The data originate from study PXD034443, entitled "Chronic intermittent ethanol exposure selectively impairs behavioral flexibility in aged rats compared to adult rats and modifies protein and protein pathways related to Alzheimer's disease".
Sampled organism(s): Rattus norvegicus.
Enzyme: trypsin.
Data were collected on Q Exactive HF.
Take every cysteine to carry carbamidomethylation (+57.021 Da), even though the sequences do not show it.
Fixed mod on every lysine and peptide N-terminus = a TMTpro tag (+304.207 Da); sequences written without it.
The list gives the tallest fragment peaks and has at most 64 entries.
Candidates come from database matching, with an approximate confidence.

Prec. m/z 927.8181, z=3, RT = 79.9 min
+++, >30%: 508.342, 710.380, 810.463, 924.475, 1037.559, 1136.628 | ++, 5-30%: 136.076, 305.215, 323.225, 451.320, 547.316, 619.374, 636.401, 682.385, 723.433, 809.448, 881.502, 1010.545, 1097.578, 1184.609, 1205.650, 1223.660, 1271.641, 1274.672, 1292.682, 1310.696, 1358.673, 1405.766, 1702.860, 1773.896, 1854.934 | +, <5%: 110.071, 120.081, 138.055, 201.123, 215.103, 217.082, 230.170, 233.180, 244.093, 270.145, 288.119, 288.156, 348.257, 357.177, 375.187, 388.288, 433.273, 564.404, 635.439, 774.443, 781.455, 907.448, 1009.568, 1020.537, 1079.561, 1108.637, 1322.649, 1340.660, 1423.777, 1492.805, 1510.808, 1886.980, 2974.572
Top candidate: QNYVDLVSSLSSSSEASSQGK
Match confidence: high
Not ruled out: none
Modifications: only the fixed ones; Theoretical neutral mass: 2780.4325 Da; Bond coverage: 20 of 20; From protein: Enoyl-CoA delta isomerase 2 (Eci2, Q5XIC0); Position in protein: 107-127; Order not shown by the fragments: none
Peak annotations:
imm(Y): 136.076
internal SL: 201.123
internal VD: 215.103
internal SE: 217.082
internal SSL-18: 270.145
internal SEA: 288.119
internal SSL: 288.156
intact tag: 305.215
internal SSLS: 375.187
b1: 433.273
y1: 451.320
y2: 508.342
b2: 547.316
y3-17: 619.374
y3: 636.401
a3: 682.385
b3: 710.380
y4: 723.433
a4: 781.455
b4: 809.448
y5: 810.463
y6: 881.502
b5-17: 907.448
b5: 924.475
a6: 1009.568
y7: 1010.545
b6-17: 1020.537
b6: 1037.559
y8-18: 1079.561
y8: 1097.578
a7: 1108.637
b7: 1136.628
y9: 1184.609
b8-18: 1205.650
b8: 1223.660
y10: 1271.641
b9-18: 1292.682
b9: 1310.696
y11-18: 1340.660
y11: 1358.673
b10-18: 1405.766
b10: 1423.777
b11-18: 1492.805
b11: 1510.808